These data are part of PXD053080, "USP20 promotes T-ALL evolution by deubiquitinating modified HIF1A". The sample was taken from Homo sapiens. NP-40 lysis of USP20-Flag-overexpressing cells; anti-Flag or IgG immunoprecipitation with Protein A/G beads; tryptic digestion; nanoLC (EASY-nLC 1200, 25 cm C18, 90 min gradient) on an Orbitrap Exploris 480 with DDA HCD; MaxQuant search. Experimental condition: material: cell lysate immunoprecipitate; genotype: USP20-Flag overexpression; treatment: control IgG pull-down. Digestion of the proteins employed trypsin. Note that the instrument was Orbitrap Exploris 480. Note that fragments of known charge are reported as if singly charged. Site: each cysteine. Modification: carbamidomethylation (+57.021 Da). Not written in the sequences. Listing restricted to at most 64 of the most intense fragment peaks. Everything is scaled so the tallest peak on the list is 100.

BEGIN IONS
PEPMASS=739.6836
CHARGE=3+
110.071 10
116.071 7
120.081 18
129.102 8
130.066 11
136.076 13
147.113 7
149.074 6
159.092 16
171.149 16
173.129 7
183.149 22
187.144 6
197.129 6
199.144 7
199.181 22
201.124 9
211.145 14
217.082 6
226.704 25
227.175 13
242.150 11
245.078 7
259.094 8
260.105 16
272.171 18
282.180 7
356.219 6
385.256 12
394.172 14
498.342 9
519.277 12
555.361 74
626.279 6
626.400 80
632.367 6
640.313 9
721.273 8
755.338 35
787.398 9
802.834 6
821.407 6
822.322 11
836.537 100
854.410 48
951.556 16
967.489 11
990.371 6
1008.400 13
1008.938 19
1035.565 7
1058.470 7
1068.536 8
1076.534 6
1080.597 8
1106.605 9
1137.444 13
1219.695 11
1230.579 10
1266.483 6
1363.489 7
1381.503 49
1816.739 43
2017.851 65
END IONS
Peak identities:
  272.171 y2
  385.256 y3
  498.342 y4
  555.361 y5
  626.400 y6
  836.537 y8
  951.556 y9
  1080.597 y10
  721.273 b6
  822.322 b7
  1008.400 b8
  1137.444 b9
  1266.483 b10
  1381.503 b11
  821.407 y14-H2O²⁺
  990.371 b8-H2O
  1363.489 b11-H2O
  183.149 internal-PL-CO
  199.181 internal-II-CO
  211.145 internal-PL
  217.082 internal-N(+0.98)E-CO
  227.175 internal-II
  242.150 internal-LAG
  245.078 internal-N(+0.98)E
  259.094 internal-EE
  282.180 internal-PLA
  136.076 immonium Y
  159.092 immonium W
Top hit: SPN(+0.98)EEYTWEEDPLAGIIPR
Estimated confidence: probable, 90%
Formula: C99H145N23O35 | Monoisotopic mass: 2216.0273 Da | Bond coverage: 11 of 18